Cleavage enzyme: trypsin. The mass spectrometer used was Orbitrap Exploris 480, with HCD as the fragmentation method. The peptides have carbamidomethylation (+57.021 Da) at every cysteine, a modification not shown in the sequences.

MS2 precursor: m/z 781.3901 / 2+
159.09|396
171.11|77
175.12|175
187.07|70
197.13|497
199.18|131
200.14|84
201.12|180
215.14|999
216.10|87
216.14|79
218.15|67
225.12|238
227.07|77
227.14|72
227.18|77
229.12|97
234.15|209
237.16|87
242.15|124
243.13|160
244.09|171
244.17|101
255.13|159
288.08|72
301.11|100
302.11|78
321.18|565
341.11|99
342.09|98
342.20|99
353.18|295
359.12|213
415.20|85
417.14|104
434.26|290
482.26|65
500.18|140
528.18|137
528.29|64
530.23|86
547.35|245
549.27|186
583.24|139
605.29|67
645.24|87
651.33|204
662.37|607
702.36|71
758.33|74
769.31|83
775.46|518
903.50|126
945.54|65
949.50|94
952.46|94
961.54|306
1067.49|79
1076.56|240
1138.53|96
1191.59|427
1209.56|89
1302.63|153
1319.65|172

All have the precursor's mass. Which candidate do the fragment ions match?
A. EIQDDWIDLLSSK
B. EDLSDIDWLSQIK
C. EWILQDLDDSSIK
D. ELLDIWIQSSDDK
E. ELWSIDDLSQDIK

Select A (EIQDDWIDLLSSK).

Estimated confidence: 99%
Marked peaks: a(2)+ at 215.14, y(6)+ at 662.37, y(3)+ at 321.18, y(7)+ at 775.46, y(10)+ at 1191.59, Imm-W at 159.09, y(8)+ at 961.54, b(3)-H2O+ at 353.18, y(4)+ at 434.26, y(5)+ at 547.35, y(9)+ at 1076.56, b(2)-H2O+ at 225.12, int(QDD) at 359.12, y(2)+ at 234.15, y(11)-H2O++ at 651.33, int(LS) at 201.12, y(11)+ at 1319.65, int(QD) at 244.09, b(2)+ at 243.13, y(11)-NH3+ at 1302.63, b(5)-H2O+ at 583.24, int(LL-CO) at 199.18, int(IQ) at 242.15, int(DDW) at 417.14, int(IDL) at 342.20, int(ID) at 229.12, int(QD-CO) at 216.10, int(DDWI) at 530.23, int(DWI) at 415.20, b(6)-H2O+ at 769.31, int(DW) at 302.11, int(LL) at 227.18, int(WIDL) at 528.29